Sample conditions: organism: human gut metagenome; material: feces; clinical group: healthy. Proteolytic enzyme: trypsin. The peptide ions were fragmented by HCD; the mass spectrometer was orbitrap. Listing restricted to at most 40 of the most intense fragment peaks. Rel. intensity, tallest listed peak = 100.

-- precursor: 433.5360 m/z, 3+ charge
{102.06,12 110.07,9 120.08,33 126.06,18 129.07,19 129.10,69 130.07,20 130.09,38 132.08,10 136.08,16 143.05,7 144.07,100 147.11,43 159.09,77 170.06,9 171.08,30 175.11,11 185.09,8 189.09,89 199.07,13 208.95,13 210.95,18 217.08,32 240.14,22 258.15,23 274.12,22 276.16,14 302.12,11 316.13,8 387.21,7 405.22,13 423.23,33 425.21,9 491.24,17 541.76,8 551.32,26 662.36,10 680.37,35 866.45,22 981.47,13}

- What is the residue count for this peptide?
  Residues: 10.

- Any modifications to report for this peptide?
  Modifications to report: none.

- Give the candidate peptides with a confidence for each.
  DTTDWEKFEK (high, 99%)

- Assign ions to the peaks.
  147.11 (y1) | 276.16 (y2) | 423.23 (y3) | 551.32 (y4) | 680.37 (y5) | 866.45 (y6) | 981.47 (y7) | 491.24 (y7++) | 541.76 (y8++) | 217.08 (b2) | 129.10 (y1-H2O) | 130.09 (y1-NH3) | 258.15 (y2-H2O) | 405.22 (y3-H2O) | 662.36 (y5-H2O) | 425.21 (y6-NH3++) | 199.07 (b2-H2O) | 189.09 (a2) | 274.12 (internal DW-CO) | 302.12 (internal DW) | 316.13 (internal WE) | 102.06 (imm(E)) | 120.08 (imm(F)) | 159.09 (imm(W))

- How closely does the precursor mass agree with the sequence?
  The calculated m/z is 433.5348, so the error is +2.7 ppm.

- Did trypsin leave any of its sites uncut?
  The number of missed sites is 1: after K7.

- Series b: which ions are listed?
  b2.

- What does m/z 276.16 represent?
  m/z 276.16 is identified as y2, representing the last 2 residues (EK), charge 1+.